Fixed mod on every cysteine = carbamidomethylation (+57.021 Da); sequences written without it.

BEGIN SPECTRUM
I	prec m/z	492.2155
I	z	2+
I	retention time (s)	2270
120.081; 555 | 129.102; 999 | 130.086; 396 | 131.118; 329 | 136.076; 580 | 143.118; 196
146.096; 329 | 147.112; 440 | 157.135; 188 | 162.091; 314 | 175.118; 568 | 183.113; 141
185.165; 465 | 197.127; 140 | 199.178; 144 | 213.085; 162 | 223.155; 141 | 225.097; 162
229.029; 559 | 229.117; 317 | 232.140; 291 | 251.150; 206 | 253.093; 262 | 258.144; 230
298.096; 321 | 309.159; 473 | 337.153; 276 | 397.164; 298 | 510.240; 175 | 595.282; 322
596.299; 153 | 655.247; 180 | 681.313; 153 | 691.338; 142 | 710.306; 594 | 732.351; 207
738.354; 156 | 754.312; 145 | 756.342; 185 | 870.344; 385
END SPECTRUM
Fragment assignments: 710.306 is y6, 175.118 is y1, 120.081 is immonium F, 870.344 is y7, 595.282 is y5, 232.140 is y2
Proposed peptide: LCDFTDGR 99%
Precursor error: -1.4 ppm | Backbone bonds with an ion: 5 of 7 | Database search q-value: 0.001 | Protein match: Paternally-expressed gene 3 protein (PEG3, Q9GZU2) | Protein positions: 684-691 | Taxon: Homo sapiens | Measured neutral mass: 982.416 Da

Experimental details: In terms of species, the sample is from Homo sapiens. Sample details: material: frontal cortex; clinical group: Alzheimer's disease. Proteins were subjected to digestion with trypsin. MS/MS on Orbitrap Eclipse, fragmentation by HCD.